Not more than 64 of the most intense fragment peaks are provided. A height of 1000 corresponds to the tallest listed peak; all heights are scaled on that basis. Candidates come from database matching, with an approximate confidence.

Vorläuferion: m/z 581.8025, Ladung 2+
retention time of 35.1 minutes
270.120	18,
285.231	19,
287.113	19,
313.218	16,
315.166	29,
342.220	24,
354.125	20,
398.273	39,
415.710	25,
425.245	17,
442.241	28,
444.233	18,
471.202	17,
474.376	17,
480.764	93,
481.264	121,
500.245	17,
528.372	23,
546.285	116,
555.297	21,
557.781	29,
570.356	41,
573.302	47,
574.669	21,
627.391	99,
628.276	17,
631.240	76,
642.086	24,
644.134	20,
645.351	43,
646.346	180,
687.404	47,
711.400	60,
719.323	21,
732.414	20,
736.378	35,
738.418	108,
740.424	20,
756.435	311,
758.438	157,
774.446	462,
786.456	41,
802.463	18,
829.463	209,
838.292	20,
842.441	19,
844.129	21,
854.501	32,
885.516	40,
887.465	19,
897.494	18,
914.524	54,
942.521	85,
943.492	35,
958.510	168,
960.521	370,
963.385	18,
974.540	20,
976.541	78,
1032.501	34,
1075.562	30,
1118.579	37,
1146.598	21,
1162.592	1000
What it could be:
1. AMWKKLAEW, 99%
Monoisotopic mass: 1161.6005 Da | Precursor mass error: -8.6 ppm | Explained intensity: 67% | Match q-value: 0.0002 | From protein: Protein phosphatase 1D (PPM1D, O15297) | Position in protein: 152-160 | Species: Homo sapiens
Explained peaks: 313.218: int(KLA), 315.166: y5-NH3^2+, 480.764: y7^2+, 500.245: y4-H2O, 546.285: y8^2+, 645.351: b5, 646.346: y5, 740.424: b6-H2O, 756.435: y6-H2O, 758.438: b6, 774.446: y6, 829.463: b7, 942.521: y7-H2O, 943.492: y7-NH3, 958.510: b8, 960.521: y7, 1162.592: precursor

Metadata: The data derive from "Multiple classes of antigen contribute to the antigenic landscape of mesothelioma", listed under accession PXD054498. Sample origin: Homo sapiens. Recorded for this sample: material: pleural effusion cells; clinical group: epithelioid malignant pleural mesothelioma; extract: HLA class I peptides (W6/32 immunoprecipitation). Protease treatment was omitted before the peptides were measured. Note that the instrument was Bruker Daltonics timsTOF series.